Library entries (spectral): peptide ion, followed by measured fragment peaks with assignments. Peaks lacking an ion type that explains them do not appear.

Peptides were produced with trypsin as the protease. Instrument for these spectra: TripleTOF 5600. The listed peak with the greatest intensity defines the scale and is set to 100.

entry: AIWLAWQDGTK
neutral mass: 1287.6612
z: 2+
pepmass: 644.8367
M/Z,Intensity,label
147.112,5,y1
157.132,13,a2
159.092,35,immonium W
185.126,7,b2
244.094,4,internal QD
305.182,13,y3
371.209,40,b3
420.197,7,y4
456.290,5,a4
484.296,21,b4
527.333,7,a5
530.258,18,y5-H2O
531.232,9,y5-NH3
544.257,5,y9-NH3 2+
548.265,15,y5
555.327,21,b5
734.350,61,y6
787.367,7,y7-H2O
805.379,100,y7
918.473,50,y8
1104.552,36,y9
1288.662,76,precursor
$$$$
How sure: 0.99

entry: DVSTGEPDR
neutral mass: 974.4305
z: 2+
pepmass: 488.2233
M/Z,Intensity,label
175.118,21,y1
187.107,72,a2
215.101,29,b2
370.174,21,y3-NH3
385.176,9,b4-H2O
387.199,36,y3
516.240,7,y4
573.268,35,y5
674.314,26,y6
743.311,5,y7-H2O
761.349,100,y7
762.341,14,y7 13C
$$$$
How sure: 0.99

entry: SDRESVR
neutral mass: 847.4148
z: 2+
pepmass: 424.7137
M/Z,Intensity,label
112.085,31,immonium R-NH3
158.092,23,y1-NH3
175.118,66,y1
187.110,18,internal SV
315.174,31,y5-NH3 2+
323.680,51,y5 2+
359.167,23,b3
361.220,43,y3
472.246,40,y4-H2O
488.216,34,b4
490.259,100,y4
547.248,20,a5
575.242,62,b5
646.315,55,a6
674.313,15,b6
744.359,34,y6-NH3
$$$$
How sure: 0.99

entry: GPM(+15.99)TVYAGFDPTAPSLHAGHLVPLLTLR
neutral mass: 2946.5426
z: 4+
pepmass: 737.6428
M/Z,Intensity,label
120.079,18,immonium F
245.091,7,internal PM(+15.99)
320.124,12,internal GFD
385.160,11,b4-H2O
391.162,16,internal AGFD
474.240,12,a5
484.218,29,b5-H2O
502.237,25,b5
631.706,16,y18 3+
647.286,15,b6-H2O
665.292,10,b6
712.477,81,y6
713.490,15,y6 13C
718.328,11,b7-H2O
775.338,12,b8-H2O
793.354,19,b8
811.535,20,y7
816.107,12,b24 3+
816.453,11,b24 3+ 13C
847.994,10,y16 2+
924.631,12,y8
1004.586,7,y19 2+
1055.458,23,b10
1061.681,11,y9
1118.703,12,y10
1189.756,10,y11
1326.778,9,y12
1623.970,79,y15
1695.048,8,y16
1796.042,19,y17
1893.108,100,y18
2008.095,8,y19
$$$$
How sure: 0.98